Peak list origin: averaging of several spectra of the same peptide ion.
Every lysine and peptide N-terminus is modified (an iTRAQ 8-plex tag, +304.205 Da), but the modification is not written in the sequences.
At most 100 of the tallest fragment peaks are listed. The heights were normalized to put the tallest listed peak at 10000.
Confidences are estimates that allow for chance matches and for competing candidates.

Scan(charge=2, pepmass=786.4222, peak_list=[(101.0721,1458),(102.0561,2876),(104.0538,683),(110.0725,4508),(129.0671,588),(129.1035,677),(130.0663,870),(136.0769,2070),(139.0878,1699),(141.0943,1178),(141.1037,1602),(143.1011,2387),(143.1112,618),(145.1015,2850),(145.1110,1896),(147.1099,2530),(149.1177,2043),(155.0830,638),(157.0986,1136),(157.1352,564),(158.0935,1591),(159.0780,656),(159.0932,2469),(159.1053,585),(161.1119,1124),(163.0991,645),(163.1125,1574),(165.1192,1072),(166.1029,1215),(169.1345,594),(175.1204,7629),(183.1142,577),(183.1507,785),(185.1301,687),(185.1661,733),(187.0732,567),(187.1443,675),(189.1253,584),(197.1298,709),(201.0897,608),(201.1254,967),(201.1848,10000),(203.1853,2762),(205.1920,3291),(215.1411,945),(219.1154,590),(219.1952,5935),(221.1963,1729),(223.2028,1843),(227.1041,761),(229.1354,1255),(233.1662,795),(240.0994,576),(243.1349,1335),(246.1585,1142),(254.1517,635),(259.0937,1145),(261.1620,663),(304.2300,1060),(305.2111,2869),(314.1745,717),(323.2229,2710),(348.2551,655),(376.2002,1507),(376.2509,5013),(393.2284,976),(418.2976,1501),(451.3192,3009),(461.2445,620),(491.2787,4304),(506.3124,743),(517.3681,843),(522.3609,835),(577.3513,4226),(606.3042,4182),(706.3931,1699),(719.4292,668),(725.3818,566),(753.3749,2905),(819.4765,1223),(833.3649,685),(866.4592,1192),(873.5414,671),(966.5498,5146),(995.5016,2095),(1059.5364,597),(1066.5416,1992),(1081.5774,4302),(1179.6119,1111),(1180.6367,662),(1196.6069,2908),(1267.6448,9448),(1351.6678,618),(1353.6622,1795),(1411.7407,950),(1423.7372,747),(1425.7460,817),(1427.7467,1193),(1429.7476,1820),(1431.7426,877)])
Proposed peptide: ADDFIEALFAR
Estimated confidence: 0.99
Modifications: only the fixed ones
Theoretical neutral mass: 1570.8298 Da
Explained intensity: 37%
Bonds covered: 10 of 10
Protein: Signal recognition particle receptor FtsY (ftsY, P10121)
Protein's organism: Escherichia coli
Stretches of unproven order: none
Fragment ions: 175.1204 [y1] | 246.1585 [y2] | 393.2284 [y3] | 506.3124 [y4] | 577.3513 [y5] | 706.3931 [y6] | 819.4765 [y7] | 966.5498 [y8] | 1081.5774 [y9] | 1196.6069 [y10] | 376.2509 [b1] | 491.2787 [b2] | 606.3042 [b3] | 753.3749 [b4] | 866.4592 [b5] | 995.5016 [b6] | 1066.5416 [b7] | 1179.6119 [b8] | 158.0935 [y1-NH3] | 229.1354 [y2-NH3] | 376.2002 [y3-NH3] | 348.2551 [a1] | 725.3818 [a4] | 314.1745 [int. IEA] | 461.2445 [int. FIEA] | 102.0561 [immonium E] | 305.2111 [tag ion]

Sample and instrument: Sample organism: Escherichia coli. MS2 fragmentation method: HCD.